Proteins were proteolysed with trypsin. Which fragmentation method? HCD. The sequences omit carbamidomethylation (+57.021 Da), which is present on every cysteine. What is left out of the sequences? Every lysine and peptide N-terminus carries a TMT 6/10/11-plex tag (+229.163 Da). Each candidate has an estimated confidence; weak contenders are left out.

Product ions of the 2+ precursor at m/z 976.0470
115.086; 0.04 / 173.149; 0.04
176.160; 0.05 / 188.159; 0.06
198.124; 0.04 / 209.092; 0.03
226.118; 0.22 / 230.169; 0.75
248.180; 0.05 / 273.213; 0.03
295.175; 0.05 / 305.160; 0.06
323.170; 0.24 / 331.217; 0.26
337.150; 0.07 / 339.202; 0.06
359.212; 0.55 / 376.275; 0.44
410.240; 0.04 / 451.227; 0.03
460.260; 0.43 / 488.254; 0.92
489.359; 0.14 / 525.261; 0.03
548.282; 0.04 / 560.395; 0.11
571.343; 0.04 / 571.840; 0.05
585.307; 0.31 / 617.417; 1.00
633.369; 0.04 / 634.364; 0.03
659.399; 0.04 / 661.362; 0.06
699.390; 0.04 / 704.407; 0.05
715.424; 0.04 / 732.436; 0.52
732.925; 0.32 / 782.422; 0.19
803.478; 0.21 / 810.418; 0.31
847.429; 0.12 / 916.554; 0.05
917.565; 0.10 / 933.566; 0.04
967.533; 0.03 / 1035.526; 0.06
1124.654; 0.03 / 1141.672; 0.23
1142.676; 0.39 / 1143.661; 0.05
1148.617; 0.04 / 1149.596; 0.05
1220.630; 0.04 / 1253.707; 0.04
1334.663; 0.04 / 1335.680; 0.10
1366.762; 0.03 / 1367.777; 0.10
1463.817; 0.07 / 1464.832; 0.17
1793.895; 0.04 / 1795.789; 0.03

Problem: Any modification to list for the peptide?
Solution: Affirmative: deamidation on N10.

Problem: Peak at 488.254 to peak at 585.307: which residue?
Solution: The step is 97.053; proline (P) has residue mass 97.053 and matches it.

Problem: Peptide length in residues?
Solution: Length: 14 residues.

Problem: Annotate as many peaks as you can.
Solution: y1 +K = 376.275, y2 +L = 489.359, y3 +A = 560.395, y4 +G = 617.417, y5 +N(deam) = 732.436, y6 +A = 803.478, y7 +L = 916.554, y9 +PQ = 1141.672, y9²⁺ = 571.343, b1 +E = 359.212, b2 +E = 488.254, b3 +P = 585.307, b5 +PQ = 810.418, b7 +PQ = 1035.526, b8 +L = 1148.617, b10 +AN(deam) = 1334.663, y5-NH3 = 715.424, y9-NH3 = 1124.654, a1 = 331.217, a2 = 460.260, a5 = 782.422, precursor-NH3²⁺ = 967.533, PQ-CO internal = 198.124, PQ internal = 226.118, PPQ internal = 323.170, PQL internal = 339.202, PQLA internal = 410.240, PQPQ internal = 451.227, PQLAN(deam) internal = 525.261, PPQPQ internal = 548.282, PPQPQL internal = 661.362, tag ion = 230.169, y9²⁺ iso1 = 571.840

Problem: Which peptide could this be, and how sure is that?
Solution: {"EEPPQPQLAN(deam)GALK": "99%"}